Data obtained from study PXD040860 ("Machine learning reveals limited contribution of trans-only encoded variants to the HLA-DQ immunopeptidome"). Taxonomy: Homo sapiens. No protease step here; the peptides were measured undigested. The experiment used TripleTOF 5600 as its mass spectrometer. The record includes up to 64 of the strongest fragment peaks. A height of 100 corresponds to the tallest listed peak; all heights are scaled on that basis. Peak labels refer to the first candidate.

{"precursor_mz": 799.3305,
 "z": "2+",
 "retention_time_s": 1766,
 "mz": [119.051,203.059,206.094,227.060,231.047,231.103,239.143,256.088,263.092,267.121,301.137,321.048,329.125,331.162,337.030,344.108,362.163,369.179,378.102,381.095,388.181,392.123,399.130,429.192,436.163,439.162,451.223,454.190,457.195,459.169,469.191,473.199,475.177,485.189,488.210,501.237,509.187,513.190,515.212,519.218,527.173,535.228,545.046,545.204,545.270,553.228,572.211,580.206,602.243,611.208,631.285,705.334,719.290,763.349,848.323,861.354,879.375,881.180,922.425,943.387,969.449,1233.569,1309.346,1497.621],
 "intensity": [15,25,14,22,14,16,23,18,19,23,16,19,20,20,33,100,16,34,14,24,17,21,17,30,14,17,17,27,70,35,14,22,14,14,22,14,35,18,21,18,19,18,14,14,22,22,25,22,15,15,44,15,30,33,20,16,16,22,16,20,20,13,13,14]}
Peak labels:
879.375 y10
344.108 b3 +[Acetyl]-ADD
457.195 b4 +L
572.211 b5 +D
719.290 b6 +F
848.323 b7 +E
331.162 y4-H2O
388.181 y5-H2O
631.285 y8-H2O
861.354 y10-H2O
429.192 a4
459.169 internal DDLD
Proposed peptides:
- [Acetyl]-ADDLDFETGDAGASAT 90%
Modified residues: acetylation on the N-terminus | Chemical formula: C65H96N16O31 | Theoretical neutral mass: 1596.6427 Da | Error: +2.3 ppm | Intensity explained: 30% | Backbone bonds with an ion: 5 of 15 | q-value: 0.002 | Residues the ladder does not order: A1-D3, T8-T16